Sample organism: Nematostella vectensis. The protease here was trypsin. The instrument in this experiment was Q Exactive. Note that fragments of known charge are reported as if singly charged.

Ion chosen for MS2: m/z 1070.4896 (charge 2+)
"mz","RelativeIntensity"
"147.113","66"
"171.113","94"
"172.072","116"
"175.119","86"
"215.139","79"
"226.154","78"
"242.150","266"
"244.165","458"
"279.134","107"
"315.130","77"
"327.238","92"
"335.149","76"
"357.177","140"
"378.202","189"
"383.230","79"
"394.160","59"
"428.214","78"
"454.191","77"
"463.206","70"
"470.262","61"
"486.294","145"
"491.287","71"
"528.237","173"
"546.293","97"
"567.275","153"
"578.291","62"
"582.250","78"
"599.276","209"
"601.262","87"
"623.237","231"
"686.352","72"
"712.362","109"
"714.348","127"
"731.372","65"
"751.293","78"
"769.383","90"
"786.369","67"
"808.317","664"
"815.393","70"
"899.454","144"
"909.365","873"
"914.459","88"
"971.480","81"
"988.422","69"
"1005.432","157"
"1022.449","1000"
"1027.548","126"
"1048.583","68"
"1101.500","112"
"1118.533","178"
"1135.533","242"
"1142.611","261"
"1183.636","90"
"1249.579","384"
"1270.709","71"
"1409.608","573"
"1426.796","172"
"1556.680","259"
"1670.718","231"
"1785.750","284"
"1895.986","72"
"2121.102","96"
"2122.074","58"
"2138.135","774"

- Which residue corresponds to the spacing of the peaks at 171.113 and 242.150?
  Observed difference: 71.037. Matching residue: alanine (A). Residue mass: 71.037.

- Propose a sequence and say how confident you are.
  IGAIDNFC[+57.0215]NILTGQC[+57.0215]QC[+57.0215]R (confident)

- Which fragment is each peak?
  171.113 [b2] | 175.119 [y1] | 215.139 [internal LT] | 242.150 [b3] | 335.149 [y2] | 357.177 [internal GAID] | 463.206 [y3] | 470.262 [b5] | 567.275 [b6-17] | 623.237 [y4] | 714.348 [b7-17] | 731.372 [b7] | 751.293 [y5] | 808.317 [y6] | 909.365 [y7] | 988.422 [b9-17] | 1022.449 [y8] | 1101.500 [b10-17] | 1118.533 [b10] | 1135.533 [y9] | 1249.579 [y10] | 1409.608 [y11] | 1556.680 [y12] | 1670.718 [y13] | 1785.750 [y14]

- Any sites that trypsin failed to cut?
  There are none.

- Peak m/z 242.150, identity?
  m/z 242.150: b3, the first 3 residues (IGA), charge 1+.